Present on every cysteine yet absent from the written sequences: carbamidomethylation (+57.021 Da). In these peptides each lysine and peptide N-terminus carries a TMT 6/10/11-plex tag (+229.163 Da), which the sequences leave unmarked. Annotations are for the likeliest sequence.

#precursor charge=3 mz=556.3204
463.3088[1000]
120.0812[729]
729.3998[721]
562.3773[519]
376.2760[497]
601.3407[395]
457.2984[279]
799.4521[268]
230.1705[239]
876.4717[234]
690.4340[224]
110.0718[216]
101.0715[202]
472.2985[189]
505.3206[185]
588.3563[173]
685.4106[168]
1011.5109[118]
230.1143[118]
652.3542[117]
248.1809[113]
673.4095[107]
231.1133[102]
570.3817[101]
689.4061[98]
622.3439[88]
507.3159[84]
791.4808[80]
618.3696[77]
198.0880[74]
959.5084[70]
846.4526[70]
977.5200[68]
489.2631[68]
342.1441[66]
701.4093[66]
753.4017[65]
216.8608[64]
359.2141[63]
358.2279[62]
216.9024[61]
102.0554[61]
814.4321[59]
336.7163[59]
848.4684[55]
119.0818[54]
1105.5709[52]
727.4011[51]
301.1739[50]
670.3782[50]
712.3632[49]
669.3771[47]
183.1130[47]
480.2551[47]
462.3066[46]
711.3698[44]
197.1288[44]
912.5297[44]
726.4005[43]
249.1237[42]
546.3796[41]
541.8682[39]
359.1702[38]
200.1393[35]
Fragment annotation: Q immonium = 101.0715 | E immonium = 102.0554 | F immonium = 120.0812 | internal TQ = 230.1143 | tag ion = 230.1705 | internal FT-H2O = 231.1133 | internal FT = 249.1237 | y4-H2O(2+) = 336.7163 | b1 = 359.2141 | y1 = 376.2760 | y2 = 463.3088 | b2 = 472.2985 | y3 = 562.3773 | b3 = 601.3407 | y4-NH3 = 673.4095 | y4 = 690.4340 | a4 = 701.4093 | b4 = 729.3998 | y5 = 791.4808 | a5 = 848.4684 | b5 = 876.4717 | b6-H2O = 959.5084 | b6 = 977.5200 | b7 = 1105.5709
Putative peptide: ELEQFTQVSK
Confidence in the match: 0.99
Lower-ranked matches: -
Modifications: only the fixed ones | Chemical formula: C69[13C]8H125N15[15N]2O23 | Theoretical neutral mass: 1665.9343 Da | Mass error: +3.0 ppm | Protein: NADH dehydrogenase [ubiquinone] 1 beta subcomplex subunit 10 (Ndufb10, A6HCX0) | Residues: 128-137 | Measured neutral mass: 1665.939 Da

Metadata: The sample under study is from Rattus norvegicus. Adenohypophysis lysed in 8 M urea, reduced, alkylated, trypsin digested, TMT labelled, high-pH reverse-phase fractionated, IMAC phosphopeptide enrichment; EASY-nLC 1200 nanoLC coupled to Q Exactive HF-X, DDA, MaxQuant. Sample conditions: material: adenohypophysis; multiplexed conditions: negative control and GnRH (gonadorelin) treated. The proteins had been digested by trypsin. Fragmentation was carried out by HCD.